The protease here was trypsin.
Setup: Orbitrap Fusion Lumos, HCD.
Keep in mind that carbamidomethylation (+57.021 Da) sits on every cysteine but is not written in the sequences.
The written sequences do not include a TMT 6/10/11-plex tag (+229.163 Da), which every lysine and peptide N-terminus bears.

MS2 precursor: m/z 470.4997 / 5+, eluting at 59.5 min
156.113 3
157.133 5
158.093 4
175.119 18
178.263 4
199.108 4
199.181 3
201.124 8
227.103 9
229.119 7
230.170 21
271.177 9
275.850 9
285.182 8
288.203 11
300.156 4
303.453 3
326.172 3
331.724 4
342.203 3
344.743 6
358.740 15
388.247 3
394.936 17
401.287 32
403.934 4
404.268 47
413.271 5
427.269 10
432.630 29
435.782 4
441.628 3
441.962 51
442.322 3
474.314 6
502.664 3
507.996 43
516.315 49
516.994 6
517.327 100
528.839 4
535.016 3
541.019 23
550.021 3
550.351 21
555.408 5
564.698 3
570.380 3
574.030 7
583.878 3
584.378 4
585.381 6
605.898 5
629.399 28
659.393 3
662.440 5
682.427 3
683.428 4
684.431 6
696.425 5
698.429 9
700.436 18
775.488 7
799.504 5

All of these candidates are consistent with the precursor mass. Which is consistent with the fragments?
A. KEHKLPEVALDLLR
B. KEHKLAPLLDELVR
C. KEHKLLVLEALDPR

The answer is A.

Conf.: 99%
Peak labels: {"158.09": "y1-NH3", "175.12": "y1", "199.11": "int. PE-CO", "201.12": "int. EV-CO", "227.10": "int. PE", "229.12": "int. EV", "230.17": "intact tag", "271.18": "y2-NH3", "285.18": "b3(3+)", "288.20": "y2", "300.16": "int. EVA", "326.17": "int. PEV", "342.20": "int. LDL", "358.74": "b2(2+)", "401.29": "y3", "404.27": "b4(3+)", "427.27": "b3(2+)", "441.96": "b5(3+)", "474.31": "b6(3+)", "516.32": "y4", "517.33": "b7(3+)", "550.35": "b8(3+)", "574.03": "b9(3+)", "605.90": "b4(2+)", "629.40": "y5", "662.44": "b5(2+)", "682.43": "y6-H2O", "700.44": "y6", "775.49": "b7(2+)", "799.50": "y7"}